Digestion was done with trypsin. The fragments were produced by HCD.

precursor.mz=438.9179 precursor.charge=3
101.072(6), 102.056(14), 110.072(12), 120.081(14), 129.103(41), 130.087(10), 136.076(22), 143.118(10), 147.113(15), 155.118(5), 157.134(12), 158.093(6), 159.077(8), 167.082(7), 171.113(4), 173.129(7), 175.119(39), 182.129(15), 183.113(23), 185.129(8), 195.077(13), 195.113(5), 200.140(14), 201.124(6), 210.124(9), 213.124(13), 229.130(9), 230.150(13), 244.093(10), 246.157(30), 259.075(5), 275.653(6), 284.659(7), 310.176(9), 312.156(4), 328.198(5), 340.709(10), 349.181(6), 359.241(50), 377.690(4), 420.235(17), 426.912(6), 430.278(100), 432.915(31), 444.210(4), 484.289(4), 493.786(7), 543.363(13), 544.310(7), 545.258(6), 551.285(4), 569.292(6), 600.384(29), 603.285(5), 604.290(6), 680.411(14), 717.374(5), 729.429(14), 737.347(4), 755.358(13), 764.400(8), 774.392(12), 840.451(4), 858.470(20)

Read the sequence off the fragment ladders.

Precursor at m/z 438.9179 and 3+, hence neutral mass 1313.732 Da.

Reading the y ions from the C-terminus, with water plus a proton (19.018) as the start:
y1 175.119: +156.101 = R
y2 246.157: +71.038 = A
y3 359.241: +113.084 = L/I
y4 430.278: +71.037 = A
y5 543.363: +113.085 = L/I
y6 600.384: +57.021 = G
y7 729.429: +129.045 = E
y8 858.470: +129.041 = E
What is left from the last y ion to MH+: 456.27 = a gap of unknown composition

Result: [gap 456.27]EEGLALAR, incomplete where a mass is shown. Mass does not tell L from I, so L stands for either.

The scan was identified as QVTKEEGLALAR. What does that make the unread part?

QVTK accounts for the 456.27 gap (calc. 456.270).
Its calculated mass is 1313.730 Da, and the precursor gives 1313.732.

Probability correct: 99%
Identified fragments: 430.28 y4, 359.24 y3, 175.12 y1, 432.92 parent-H2O^3, 246.16 y2, 600.38 y6, 183.11 internal VT-H2O, 858.47 y8, 102.06 E immonium, 200.14 a2, 729.43 y7, 755.36 b7-NH3, 543.36 y5, 230.15 internal TK, 157.13 internal LA-CO, 143.12 internal GL-CO, 229.13 y2-NH3, 210.12 b2-H2O, 185.13 internal LA, 284.66 b5-H2O^2, 493.79 y9^2, 173.13 internal VT-CO, 544.31 y10^2, 158.09 y1-NH3, 569.29 b5-NH3, 101.07 a1, 349.18 b6-H2O^2, 201.12 internal VT, 312.16 b3-NH3, 840.45 y8-H2O, 444.21 internal KEEG, 171.11 internal GL, 377.69 b7-H2O^2